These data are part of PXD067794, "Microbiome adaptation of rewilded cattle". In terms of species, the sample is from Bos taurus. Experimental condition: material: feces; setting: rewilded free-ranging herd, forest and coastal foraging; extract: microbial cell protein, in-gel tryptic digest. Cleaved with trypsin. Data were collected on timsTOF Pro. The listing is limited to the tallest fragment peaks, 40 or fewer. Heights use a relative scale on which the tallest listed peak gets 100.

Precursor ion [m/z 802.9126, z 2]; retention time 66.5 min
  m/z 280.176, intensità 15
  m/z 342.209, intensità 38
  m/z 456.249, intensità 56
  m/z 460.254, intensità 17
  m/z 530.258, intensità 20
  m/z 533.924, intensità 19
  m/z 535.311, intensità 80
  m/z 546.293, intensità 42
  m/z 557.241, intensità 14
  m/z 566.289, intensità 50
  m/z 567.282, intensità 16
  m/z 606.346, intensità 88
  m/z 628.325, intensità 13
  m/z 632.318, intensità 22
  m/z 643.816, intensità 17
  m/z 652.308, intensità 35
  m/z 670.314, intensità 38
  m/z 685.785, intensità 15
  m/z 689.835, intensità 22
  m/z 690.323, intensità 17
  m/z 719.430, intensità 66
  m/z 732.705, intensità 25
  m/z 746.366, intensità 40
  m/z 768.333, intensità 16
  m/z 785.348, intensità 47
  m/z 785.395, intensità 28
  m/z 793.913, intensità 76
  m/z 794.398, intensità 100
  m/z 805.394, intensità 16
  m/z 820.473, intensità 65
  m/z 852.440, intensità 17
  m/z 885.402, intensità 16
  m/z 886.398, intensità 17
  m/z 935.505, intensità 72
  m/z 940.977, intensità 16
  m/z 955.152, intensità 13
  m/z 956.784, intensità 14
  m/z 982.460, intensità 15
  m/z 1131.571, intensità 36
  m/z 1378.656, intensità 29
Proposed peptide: unassigned
Observed mass: 1603.811 Da